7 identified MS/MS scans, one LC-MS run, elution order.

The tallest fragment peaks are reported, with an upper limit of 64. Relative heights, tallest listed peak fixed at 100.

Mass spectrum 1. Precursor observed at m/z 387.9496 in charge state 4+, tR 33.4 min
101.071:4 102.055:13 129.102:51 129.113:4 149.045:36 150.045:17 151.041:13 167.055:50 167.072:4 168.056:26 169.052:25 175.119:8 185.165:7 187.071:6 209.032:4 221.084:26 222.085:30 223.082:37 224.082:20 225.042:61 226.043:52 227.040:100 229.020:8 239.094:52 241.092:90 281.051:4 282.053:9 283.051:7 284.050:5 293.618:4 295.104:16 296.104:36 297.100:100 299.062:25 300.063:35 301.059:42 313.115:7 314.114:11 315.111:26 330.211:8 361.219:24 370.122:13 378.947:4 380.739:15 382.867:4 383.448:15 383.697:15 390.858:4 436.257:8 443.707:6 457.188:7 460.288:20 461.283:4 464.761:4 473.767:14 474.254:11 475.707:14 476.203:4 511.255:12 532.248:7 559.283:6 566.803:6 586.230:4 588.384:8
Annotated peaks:
- y1 +R, 175.119
- y3 +SV, 361.219
- y4 +V, 460.288
- y5 +K, 588.384
- y6(2+) +A, 330.211
- y7(2+) +T, 380.739
- y9(2+) +GE, 473.767
- y11(2+) +GE, 566.803
- y8-H2O(2+), 436.257
- y9-H2O(2+), 464.761
- b4-NH3, 457.188
- b5-NH3, 586.230
- b5-NH3(2+), 293.618
- a1, 101.071
- precursor-H2O(4+), 383.448
- precursor-NH3(4+), 383.697
- imm. E, 102.055
- imm. R, 129.113
Assignment: QC[+57.0215]KGEGETAKVSVR (confidence 90%)

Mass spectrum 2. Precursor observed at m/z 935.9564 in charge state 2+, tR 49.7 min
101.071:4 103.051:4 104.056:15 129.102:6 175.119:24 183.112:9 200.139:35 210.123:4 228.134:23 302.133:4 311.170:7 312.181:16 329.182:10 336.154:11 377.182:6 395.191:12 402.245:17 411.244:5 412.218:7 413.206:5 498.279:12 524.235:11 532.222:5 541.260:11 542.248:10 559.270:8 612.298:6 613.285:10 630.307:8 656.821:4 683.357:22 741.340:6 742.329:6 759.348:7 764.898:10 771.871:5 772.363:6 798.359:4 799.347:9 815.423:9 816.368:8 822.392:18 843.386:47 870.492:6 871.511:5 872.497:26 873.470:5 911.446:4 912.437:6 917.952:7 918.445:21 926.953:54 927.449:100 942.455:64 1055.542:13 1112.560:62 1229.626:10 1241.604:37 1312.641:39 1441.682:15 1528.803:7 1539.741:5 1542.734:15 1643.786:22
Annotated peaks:
- y1 +R, 175.119
- y2 +H, 312.181
- y3 +V, 411.244
- y4 +S, 498.279
- y6 +GQ, 683.357
- y7 +C[+57.0215], 843.386
- y8 +V, 942.455
- y9 +I, 1055.542
- y10 +G, 1112.560
- y11 +E, 1241.604
- y12 +A, 1312.641
- y12(2+), 656.821
- y13 +E, 1441.682
- y14 +T, 1542.734
- y14(2+), 771.871
- y15 +T, 1643.786
- y15(2+), 822.392
- b2 +QV, 228.134
- b3 +T, 329.182
- b5 +TE, 559.270
- b6 +A, 630.307
- b7 +E, 759.348
- b8 +G, 816.368
- b2-H2O, 210.123
- b3-H2O, 311.170
- b4-H2O, 412.218
- b4-NH3, 413.206
- b5-H2O, 541.260
- b5-NH3, 542.248
- b6-H2O, 612.298
- b6-NH3, 613.285
- b7-H2O, 741.340
- b7-NH3, 742.329
- b8-H2O, 798.359
- b8-NH3, 799.347
- b9-H2O, 911.446
- b9-NH3, 912.437
- a1, 101.071
- a2, 200.139
- precursor-H2O(2+), 926.953
- precursor-NH3(2+), 927.449
- int(TEA), 302.133
Assignment: QVTTEAEGIVC[+57.0215]GQSVHR (confidence 99%)

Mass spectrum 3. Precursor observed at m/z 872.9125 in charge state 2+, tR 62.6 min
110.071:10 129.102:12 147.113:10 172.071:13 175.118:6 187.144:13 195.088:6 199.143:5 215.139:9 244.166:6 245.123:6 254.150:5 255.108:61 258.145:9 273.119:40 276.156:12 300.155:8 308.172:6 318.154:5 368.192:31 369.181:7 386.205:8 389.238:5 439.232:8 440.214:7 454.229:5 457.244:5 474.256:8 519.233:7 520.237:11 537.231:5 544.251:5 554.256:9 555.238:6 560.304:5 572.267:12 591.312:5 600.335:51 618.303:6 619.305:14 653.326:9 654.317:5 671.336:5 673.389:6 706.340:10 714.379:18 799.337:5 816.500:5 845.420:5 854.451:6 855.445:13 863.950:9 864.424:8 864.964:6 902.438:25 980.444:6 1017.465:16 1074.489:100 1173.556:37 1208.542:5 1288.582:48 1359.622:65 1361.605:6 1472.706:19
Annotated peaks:
- y1 +K, 147.113
- y2 +E, 276.156
- y3 +I, 389.238
- y5 +PN, 600.335
- y6 +N, 714.379
- y7 +M, 845.420
- y8 +G, 902.438
- y9 +D, 1017.465
- y10 +G, 1074.489
- y11 +V, 1173.556
- y12 +D, 1288.582
- y13 +A, 1359.622
- y14 +I, 1472.706
- b2 +NG, 172.071
- b3 +T, 273.119
- b4 +I, 386.205
- b5 +A, 457.244
- b6 +D, 572.267
- b7 +V, 671.336
- y1-H2O, 129.102
- y2-H2O, 258.145
- b3-H2O, 255.108
- b4-H2O, 368.192
- b5-H2O, 439.232
- b5-NH3, 440.214
- b6-H2O, 554.256
- b6-NH3, 555.238
- b7-H2O, 653.326
- a3, 245.123
- int(TI-CO), 187.144
- int(TI), 215.139
- int(IAD), 300.155
- int(PNIE), 454.229
Assignment: NGTIADVGDGMNPNIEK (confidence 99%)

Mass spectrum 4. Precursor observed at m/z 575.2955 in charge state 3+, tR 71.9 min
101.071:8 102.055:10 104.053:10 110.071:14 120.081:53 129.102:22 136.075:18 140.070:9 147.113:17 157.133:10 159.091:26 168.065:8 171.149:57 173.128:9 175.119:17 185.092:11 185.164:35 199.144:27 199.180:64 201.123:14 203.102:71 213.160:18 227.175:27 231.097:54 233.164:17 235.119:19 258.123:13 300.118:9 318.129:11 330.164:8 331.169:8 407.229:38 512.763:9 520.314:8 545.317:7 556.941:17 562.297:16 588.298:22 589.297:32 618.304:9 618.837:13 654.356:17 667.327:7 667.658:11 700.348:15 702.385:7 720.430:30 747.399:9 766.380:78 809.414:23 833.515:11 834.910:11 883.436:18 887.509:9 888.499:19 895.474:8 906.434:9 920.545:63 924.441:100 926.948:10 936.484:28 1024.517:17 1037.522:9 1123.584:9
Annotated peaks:
- y1 +R, 175.119
- y7, 895.474
- y8 +E, 1024.517
- y8(2+), 512.763
- y9 +V, 1123.584
- y9(2+), 562.297
- y10(2+) +L, 618.837
- y11(2+) +A, 654.356
- y12(2+) +W, 747.399
- b2 +TE, 231.097
- b13-H2O(2+), 766.380
- a2, 203.102
- imm. Q, 101.071
- imm. E, 102.055
- imm. H, 110.071
- imm. W, 159.091
Assignment: TEWALVEDNHLIQR (confidence 99%)
Probable second peptide in the scan: TESISLLPYK (2+, m/z 575.82): y1 147.113, b3 318.129, y3 407.229, y4 520.314, y6 720.430, y7 833.515, y8 920.545

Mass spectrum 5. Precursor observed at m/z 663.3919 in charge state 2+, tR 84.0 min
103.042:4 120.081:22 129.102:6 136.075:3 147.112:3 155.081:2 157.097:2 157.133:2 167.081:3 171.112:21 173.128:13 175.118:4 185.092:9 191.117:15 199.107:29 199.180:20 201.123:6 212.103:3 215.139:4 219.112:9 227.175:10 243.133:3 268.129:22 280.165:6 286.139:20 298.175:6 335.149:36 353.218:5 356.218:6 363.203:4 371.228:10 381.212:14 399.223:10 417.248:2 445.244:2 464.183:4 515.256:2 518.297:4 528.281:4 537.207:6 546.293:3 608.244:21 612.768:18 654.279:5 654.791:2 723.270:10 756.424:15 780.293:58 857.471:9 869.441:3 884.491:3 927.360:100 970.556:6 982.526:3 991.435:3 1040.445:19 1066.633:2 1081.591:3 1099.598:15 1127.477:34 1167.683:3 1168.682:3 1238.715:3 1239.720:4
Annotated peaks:
- y1 +K, 147.112
- y7, 756.424
- y8 +T, 857.471
- y9 +L, 970.556
- y10 +E, 1099.598
- b2 +II, 227.175
- b3 +E, 356.218
- y1-H2O, 129.102
- y10-H2O, 1081.591
- a2, 199.180
Assignment: IIELTPNGIIDK (confidence 90%)

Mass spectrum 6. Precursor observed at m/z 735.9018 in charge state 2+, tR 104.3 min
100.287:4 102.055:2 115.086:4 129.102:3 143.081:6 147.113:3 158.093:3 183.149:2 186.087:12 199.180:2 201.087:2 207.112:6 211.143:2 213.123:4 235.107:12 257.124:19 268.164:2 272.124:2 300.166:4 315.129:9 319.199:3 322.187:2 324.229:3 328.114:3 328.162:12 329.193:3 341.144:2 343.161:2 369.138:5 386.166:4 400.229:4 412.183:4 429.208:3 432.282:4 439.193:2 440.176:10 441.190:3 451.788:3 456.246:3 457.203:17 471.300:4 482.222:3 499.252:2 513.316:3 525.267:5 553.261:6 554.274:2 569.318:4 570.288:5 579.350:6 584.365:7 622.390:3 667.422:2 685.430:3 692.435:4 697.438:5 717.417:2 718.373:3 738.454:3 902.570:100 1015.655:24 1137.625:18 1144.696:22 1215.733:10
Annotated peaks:
- y3 +PGR, 329.193
- y4 +A, 400.229
- y5 +L, 513.316
- y7 +LA, 697.438
- y11, 1137.625
- y11(2+), 569.318
- b2 +SF, 235.107
- y1-NH3, 158.093
- a2, 207.112
Assignment: SFVPDDILALAPGR (confidence 90%)
Probable second peptide in the scan: AANAEIPIIFLTAK (2+, m/z 736.43): b2 143.081, y1 147.113, b3 257.124, y3 319.199, b4 328.162, y4 432.282, b5 457.203, b6 570.288, y5 579.350, y6 692.435, y8 902.570, y9 1015.655, y10 1144.696, y11 1215.733

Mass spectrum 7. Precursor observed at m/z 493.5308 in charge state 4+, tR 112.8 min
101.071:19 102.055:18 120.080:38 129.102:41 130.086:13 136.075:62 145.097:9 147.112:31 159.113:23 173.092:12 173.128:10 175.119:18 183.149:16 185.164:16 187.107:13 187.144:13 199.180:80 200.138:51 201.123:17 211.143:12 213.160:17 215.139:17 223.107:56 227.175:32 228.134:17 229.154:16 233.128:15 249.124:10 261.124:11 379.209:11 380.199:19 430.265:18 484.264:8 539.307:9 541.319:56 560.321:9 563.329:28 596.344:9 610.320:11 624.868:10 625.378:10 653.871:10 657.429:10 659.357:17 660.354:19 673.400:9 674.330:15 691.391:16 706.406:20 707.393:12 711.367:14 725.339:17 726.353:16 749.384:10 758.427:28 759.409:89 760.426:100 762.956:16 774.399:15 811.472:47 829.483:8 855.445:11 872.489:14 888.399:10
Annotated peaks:
- y1 +K, 147.112
- y4 +PVS, 430.265
- y6 +VK, 657.429
- y11(2+), 624.868
- y12(2+) +Y, 706.406
- y13(2+) +I, 762.956
- y14(2+) +P, 811.472
- y14(3+), 541.319
- b2 +VS, 187.107
- y1-H2O, 129.102
- y1-NH3, 130.086
- a2, 159.113
- imm. Y, 136.075
Assignment: VSYPIYHINNIVKPVSK (confidence 99%)

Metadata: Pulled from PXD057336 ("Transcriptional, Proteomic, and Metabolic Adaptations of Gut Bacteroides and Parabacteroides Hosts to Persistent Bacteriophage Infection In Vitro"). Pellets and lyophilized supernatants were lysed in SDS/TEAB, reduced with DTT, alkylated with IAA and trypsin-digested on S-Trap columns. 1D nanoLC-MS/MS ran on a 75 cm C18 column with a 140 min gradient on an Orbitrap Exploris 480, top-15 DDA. Proteins were subjected to digestion with trypsin. Instrument: Orbitrap Exploris 480 (fragmentation by HCD).